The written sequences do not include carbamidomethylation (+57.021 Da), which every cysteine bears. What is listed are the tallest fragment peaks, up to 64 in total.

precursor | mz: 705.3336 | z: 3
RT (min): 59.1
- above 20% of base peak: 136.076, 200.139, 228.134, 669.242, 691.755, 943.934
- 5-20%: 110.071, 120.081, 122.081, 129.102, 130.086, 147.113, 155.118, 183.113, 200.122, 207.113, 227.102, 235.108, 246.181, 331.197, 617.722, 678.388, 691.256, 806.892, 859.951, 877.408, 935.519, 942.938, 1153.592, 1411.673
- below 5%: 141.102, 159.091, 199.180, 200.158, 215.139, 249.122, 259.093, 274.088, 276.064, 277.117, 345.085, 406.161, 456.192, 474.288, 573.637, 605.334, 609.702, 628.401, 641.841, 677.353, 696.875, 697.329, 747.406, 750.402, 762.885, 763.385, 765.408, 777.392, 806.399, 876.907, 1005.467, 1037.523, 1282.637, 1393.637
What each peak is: 120.081 [immonium F]; 129.102 [y1-18]; 130.086 [y1-17]; 147.113 [y1]; 200.139 [a2]; 228.134 [b2]; 246.181 [y2]; 249.122 [internal FE-28]; 259.093 [internal EE]; 276.064 [internal N[Deamidated]C]; 277.117 [internal FE]; 406.161 [internal FEE]; 474.288 [y4]; 697.329 [y12-18^2+]; 750.402 [y6]; 762.885 [y13^2+]; 763.385 [y13^2+ M+1]; 806.399 [y14^2+]; 877.408 [y15-18^2+]; 935.519 [y8]; 943.934 [y16^2+]; 1153.592 [y10]; 1282.637 [y11]; 1411.673 [y12]
Peptide candidates:
#1 NIN[Deamidated]CSIEESMGKFEEVVK (very high, 98%)
Mods: deamidation on N3 | Error: +3.9 ppm | Intensity explained: 49% | Precursor neutral mass: 2112.979 Da | Residues the ladder does not order: N1-I2, N3-C4, S9-M10, G11-K12, F13-E14, E15-V16

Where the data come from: The sample is from Homo sapiens. Protein digestion was performed with trypsin. Ion dissociation was performed by HCD.